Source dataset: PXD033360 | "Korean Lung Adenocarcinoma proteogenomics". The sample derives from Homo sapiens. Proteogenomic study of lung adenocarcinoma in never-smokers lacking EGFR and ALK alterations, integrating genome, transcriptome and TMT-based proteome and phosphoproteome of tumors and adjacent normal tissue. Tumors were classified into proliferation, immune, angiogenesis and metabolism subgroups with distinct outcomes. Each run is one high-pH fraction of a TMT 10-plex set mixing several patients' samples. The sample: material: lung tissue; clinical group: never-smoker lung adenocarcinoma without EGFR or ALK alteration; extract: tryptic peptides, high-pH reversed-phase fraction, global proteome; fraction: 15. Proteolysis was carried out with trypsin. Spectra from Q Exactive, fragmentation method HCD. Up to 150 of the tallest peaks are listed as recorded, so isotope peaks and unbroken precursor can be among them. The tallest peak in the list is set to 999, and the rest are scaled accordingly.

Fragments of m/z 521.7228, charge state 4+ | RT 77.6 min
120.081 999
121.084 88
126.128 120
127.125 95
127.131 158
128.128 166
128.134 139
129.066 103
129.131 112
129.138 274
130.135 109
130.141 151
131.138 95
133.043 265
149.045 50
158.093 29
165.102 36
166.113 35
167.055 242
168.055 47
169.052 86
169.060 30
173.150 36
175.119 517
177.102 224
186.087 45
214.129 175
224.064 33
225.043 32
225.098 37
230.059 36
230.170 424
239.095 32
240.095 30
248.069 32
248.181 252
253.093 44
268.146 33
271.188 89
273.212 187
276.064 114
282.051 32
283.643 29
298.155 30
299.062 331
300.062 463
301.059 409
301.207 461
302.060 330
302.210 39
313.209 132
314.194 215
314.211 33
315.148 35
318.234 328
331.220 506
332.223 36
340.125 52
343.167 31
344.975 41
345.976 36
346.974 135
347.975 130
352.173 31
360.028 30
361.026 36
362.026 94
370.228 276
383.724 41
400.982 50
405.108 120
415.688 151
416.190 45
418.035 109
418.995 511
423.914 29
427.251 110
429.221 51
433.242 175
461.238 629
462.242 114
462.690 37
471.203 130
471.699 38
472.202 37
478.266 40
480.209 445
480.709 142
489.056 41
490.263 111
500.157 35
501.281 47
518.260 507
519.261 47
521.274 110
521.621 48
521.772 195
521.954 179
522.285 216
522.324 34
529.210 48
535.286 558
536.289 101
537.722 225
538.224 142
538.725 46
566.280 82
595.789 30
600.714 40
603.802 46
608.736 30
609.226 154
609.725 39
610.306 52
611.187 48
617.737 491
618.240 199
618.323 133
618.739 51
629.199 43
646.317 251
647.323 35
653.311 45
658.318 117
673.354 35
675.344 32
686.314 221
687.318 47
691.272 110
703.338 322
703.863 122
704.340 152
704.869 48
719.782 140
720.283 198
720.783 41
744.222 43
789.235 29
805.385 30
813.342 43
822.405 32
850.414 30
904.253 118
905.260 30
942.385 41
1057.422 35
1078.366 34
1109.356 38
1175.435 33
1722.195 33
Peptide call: (+229.16)-AC(+57.02)GQGFC(+57.02)DEC(+57.02)SHDRR
Estimated confidence: 0.99
Chemical formula: C78[13C]4H127N28[15N]O29S3 | Theoretical neutral mass: 2082.8621 Da | Bond coverage: 11 of 14 | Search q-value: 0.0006 | Protein: Zinc finger FYVE domain-containing protein 1 (ZFYVE1, Q9HBF4) | Position in protein: 739-753 | Protein's organism: Homo sapiens | Residues the ladder does not order: C10-D13
Peak identities: 120.081 -> imm F, 121.084 -> imm F 13C, 126.128 -> tag reporter, 127.125 -> tag reporter, 127.131 -> tag reporter, 128.128 -> tag reporter, 128.134 -> tag reporter, 129.131 -> tag reporter, 129.138 -> tag reporter, 130.135 -> tag reporter, 130.141 -> tag reporter, 131.138 -> tag reporter, 133.043 -> imm C(cam), 158.093 -> y1-NH3, 166.113 -> y2 2+, 175.119 -> y1, 186.087 -> internal-GQ, 225.098 -> internal-SH, 230.059 -> internal-C(+57.02)S-H2O, 230.170 -> tag ion, 248.069 -> internal-C(+57.02)S, 253.093 -> internal-HD, 273.212 -> a1, 276.064 -> internal-C(+57.02)D, 283.643 -> y4-NH3 2+, 301.207 -> b1, 302.210 -> b1 13C, 313.209 -> y2-H2O, 314.194 -> y2-NH3, 314.211 -> y2-H2O 13C, 331.220 -> y2, 332.223 -> y2 13C, 340.125 -> internal-SHD, 405.108 -> internal-C(+57.02)DE, 415.688 -> y6 2+, 416.190 -> y6 2+ 13C, 429.221 -> y3-NH3, 433.242 -> a2, 461.238 -> b2, 462.242 -> b2 13C, 471.203 -> y7-H2O 2+, 471.699 -> y7-NH3 2+, 472.202 -> y7-NH3 2+ 13C, 480.209 -> y7 2+, 480.709 -> y7 2+ 13C, 490.263 -> a3, 500.157 -> internal-C(+57.02)SHD, 518.260 -> b3, 519.261 -> b3 13C, 529.210 -> y8-NH3 2+, 537.722 -> y8 2+, 538.224 -> y8 2+ 13C, 538.725 -> y8 2+ 13C2, 566.280 -> y4-NH3, 608.736 -> y9-H2O 2+, 609.226 -> y9-NH3 2+, 609.725 -> y9-NH3 2+ 13C, 617.737 -> y9 2+, 618.240 -> y9 2+ 13C, 618.323 -> a4, 618.739 -> y9 2+ 13C2, 646.317 -> b4, 647.323 -> b4 13C, 653.311 -> y5-NH3, 675.344 -> a5, 686.314 -> b5-NH3, 687.318 -> b5-NH3 13C, 691.272 -> y10 2+, 703.338 -> b5, 704.340 -> b5 13C, 719.782 -> y11 2+, 720.283 -> y11 2+ 13C, 720.783 -> y11 2+ 13C2, 813.342 -> y6-NH3, 850.414 -> b6, 942.385 -> y7-NH3